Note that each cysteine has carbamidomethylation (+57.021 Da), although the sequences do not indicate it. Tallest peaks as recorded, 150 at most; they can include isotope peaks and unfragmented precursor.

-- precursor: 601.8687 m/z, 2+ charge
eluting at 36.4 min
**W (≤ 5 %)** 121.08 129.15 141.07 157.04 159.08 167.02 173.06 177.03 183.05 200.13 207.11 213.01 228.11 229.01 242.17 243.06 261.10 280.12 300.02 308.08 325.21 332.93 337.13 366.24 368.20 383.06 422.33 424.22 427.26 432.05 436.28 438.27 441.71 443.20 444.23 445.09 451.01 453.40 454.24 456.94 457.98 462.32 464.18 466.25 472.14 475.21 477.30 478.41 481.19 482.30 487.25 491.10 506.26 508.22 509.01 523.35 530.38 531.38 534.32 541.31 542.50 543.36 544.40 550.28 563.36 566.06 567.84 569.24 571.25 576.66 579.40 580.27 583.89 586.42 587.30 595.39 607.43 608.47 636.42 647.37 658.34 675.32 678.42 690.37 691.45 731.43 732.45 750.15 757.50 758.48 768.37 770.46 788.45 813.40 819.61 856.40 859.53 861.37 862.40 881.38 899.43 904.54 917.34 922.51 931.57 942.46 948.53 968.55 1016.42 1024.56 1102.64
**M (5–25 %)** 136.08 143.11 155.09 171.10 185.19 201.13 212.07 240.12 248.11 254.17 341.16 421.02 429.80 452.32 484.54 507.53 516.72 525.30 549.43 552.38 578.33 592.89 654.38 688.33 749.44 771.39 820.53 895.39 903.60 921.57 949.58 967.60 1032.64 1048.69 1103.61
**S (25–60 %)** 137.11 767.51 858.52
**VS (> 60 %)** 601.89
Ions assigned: 137.11 (y1-H2O), 143.11 (a2), 155.09 (y1), 171.10 (b2), 254.17 (y2), 341.16 (y3), 436.28 (b4), 452.32 (y8++), 454.24 (y4), 516.72 (y9++), 525.30 (y5), 549.43 (b5), 550.28 (b5 13C), 552.38 (y10++), 592.89 (precursor-H2O++), 654.38 (y6), 678.42 (b6), 731.43 (b7-H2O), 749.44 (b7), 767.51 (y7), 768.37 (y7 13C), 903.60 (y8), 904.54 (y8 13C), 931.57 (b9-H2O), 949.58 (b9), 1032.64 (y9), 1048.69 (b10), 1103.61 (y10)
Call: VAEK(+8)LEALSVK(+8)
Chance of being right: 0.99
Modified residues: a heavy SILAC label on K4 and a heavy SILAC label on K11; Elemental formula: C41[13C]12H95N9[15N]4O17; Calculated mass: 1201.7253 Da; Intensity explained: 32%; Cleavages seen: 10 of 10; Protein: Ran-specific GTPase-activating protein (RANBP1, P43487); Location: 180-190; Measured neutral mass: 1201.723 Da; Order not shown by the fragments: none

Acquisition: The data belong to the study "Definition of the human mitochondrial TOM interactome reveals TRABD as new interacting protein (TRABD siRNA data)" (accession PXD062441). Source species: Homo sapiens. The study maps the human mitochondrial TOM complex interactome and identifies TRABD as a new interactor. In this dataset, HEK293 cells were treated with TRABD siRNA or non-targeting siRNA, SILAC labelled, and lysates were mixed to measure the effect of TRABD knockdown on the cellular proteome, in four biological replicates with a label switch. The digest was prepared with trypsin. Instrument: Orbitrap Ascend, HCD. Fragment masses are of low resolution, good to about 0.5 m/z.